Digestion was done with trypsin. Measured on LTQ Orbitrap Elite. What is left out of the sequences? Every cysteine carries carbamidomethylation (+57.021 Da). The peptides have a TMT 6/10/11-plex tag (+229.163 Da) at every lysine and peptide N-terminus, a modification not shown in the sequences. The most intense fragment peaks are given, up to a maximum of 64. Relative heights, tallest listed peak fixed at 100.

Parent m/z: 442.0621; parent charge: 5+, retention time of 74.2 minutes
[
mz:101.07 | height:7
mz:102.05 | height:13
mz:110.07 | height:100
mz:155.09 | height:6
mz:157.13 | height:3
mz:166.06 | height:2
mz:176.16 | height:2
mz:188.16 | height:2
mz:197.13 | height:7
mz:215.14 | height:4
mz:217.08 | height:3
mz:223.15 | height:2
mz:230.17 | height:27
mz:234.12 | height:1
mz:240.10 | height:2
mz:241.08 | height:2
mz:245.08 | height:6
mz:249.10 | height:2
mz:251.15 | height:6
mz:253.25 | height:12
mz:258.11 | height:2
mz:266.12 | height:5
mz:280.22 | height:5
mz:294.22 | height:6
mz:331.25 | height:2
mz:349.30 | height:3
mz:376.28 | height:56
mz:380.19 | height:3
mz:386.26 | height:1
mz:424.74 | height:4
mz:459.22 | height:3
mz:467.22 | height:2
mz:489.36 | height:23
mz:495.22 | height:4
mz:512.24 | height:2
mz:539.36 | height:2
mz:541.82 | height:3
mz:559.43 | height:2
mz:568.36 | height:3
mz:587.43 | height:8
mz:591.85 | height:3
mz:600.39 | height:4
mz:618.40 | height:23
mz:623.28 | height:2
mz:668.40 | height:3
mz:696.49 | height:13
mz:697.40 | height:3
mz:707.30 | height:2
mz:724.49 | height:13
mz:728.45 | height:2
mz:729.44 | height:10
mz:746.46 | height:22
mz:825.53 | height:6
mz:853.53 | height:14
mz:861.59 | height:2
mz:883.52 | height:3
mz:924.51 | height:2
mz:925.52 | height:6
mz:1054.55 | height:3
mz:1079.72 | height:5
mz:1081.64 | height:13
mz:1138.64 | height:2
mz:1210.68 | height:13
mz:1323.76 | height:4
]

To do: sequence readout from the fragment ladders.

The precursor at m/z 442.0621 with charge 5+ has a neutral mass of 2205.274 Da.

Starting from water plus a proton (19.018), the y series reads from the C-terminus:
y1 376.28: +357.26 = K(+229.16)
y2 489.36: +113.08 = L/I
y3 618.40: +129.04 = E
y4 746.46: +128.06 = Q
y5 883.52: +137.06 = H
Step from the last y ion to MH+: 1322.76 = unidentified residues

b fragments, read from the N-terminus, starting with one proton (1.007):
b1 587.43: +586.42 = K(+229.16) with the terminal +229.16
b2 724.49: +137.06 = H
b3 853.53: +129.04 = E
b5 1081.64: +228.11 = possibly D + L/I, or E + V, or M + P
b6 1210.68: +129.04 = E
b7 1323.76: +113.08 = L/I

Sequence with mass gaps: KHE[228.11]ELHQELK. Each L may be isoleucine.

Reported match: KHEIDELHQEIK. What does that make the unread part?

228.11 Da is ID, whose residues add up to 228.111.
Peptide mass: 2205.273 Da (calculated).

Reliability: high, 99%
Ions assigned:
376.28 y1
489.36 y2
618.40 y3
746.46 y4
883.52 y5
587.43 b1
294.22 b1 2+
724.49 b2
853.53 b3
1081.64 b5
1210.68 b6
1323.76 b7
600.39 y3-H2O
728.45 y4-H2O
729.44 y4-NH3
559.43 a1
696.49 a2
825.53 a3
217.08 int(DE-CO)
223.15 int(LH-CO)
240.10 int(QE-H2O)
245.08 int(DE)
251.15 int(LH)
258.11 int(QE)
266.12 int(HQ)
380.19 int(HEI)
495.22 int(HEID)
101.07 imm Q
102.05 imm E
110.07 imm H
230.17 whole tag